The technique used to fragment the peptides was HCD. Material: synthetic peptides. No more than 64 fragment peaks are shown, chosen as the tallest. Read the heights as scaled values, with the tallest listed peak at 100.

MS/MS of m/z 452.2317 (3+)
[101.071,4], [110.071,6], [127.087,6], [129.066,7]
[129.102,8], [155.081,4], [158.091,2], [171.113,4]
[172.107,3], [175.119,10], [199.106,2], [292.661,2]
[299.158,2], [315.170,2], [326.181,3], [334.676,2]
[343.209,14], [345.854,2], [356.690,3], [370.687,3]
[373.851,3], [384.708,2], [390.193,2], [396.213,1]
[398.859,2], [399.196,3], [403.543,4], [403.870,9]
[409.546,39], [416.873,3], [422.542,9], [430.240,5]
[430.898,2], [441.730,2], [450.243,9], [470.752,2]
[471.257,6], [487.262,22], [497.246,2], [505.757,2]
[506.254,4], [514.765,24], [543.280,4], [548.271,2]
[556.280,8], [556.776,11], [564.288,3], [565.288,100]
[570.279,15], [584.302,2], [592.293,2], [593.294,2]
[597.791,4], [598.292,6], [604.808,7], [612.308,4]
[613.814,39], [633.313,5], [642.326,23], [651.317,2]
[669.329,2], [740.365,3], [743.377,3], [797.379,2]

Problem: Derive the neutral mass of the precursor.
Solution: Neutral mass = 3 × (m/z − 1.00728) = 1353.673 Da.

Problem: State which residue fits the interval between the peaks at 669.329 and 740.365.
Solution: Between the peaks lies a gap of 71.036, matching alanine (A), for which the residue mass is 71.037.

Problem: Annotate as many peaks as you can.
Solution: a2 101.071 | internal-GP-CO 127.087 | b2 129.066 | internal-GP 155.081 | y1-NH3 158.091 | internal-PT-CO 171.113 | y3++ 172.107 | y1 175.119 | internal-PT 199.106 | y6-H2O++ 299.158 | y3-NH3 326.181 | y7-H2O++ 334.676 | y3 343.209 | b8++ 370.687 | y12+++ 409.546 | y4 430.240 | y9-NH3++ 441.730 | y9++ 450.243 | y5 487.262 | y10-H2O++ 505.757 | y10-NH3++ 506.254 | y10++ 514.765 | y11-H2O++ 556.280 | y11-NH3++ 556.776 | y11++ 565.288 | y6-NH3 598.292 | y12-H2O++ 604.808 | b6 612.308 | y12++ 613.814 | y13++ 642.326 | b7-H2O 651.317 | b7 669.329 | b8 740.365 | y8 743.377

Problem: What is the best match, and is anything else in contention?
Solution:
  AGPTERGAQGSPAR (secure)